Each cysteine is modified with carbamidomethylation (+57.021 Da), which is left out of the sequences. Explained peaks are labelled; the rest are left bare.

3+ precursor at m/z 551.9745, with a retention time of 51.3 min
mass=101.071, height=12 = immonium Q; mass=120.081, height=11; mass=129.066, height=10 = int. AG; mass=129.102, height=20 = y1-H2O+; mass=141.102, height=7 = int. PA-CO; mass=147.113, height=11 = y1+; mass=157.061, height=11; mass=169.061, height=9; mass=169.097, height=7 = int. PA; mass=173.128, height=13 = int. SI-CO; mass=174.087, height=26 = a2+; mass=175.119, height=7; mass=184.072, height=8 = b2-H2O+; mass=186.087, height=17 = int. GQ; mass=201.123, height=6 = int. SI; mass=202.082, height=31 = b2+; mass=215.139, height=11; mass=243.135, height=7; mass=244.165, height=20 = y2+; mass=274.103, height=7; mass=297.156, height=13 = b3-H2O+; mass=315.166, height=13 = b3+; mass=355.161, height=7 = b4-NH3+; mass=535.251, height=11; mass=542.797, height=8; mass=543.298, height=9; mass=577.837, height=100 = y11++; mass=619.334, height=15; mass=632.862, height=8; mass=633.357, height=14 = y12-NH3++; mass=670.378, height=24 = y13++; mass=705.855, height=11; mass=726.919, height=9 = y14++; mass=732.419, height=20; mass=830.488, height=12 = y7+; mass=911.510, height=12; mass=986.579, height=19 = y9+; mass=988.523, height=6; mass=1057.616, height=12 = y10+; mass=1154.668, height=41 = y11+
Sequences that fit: {"NSIGQPAGVIRPGYPK": "99%"}
Chemical formula: C74H120N22O21
Cleavages seen: 8 of 15
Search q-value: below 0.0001
Stretches of unproven order: N1-S2, G4-Q5, G8-V9, I10-Y14

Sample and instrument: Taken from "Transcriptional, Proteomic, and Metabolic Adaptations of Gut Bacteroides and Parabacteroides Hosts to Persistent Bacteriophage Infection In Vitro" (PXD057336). Proteins were digested with trypsin. Precursors were fragmented using HCD; instrument: Orbitrap Exploris 480.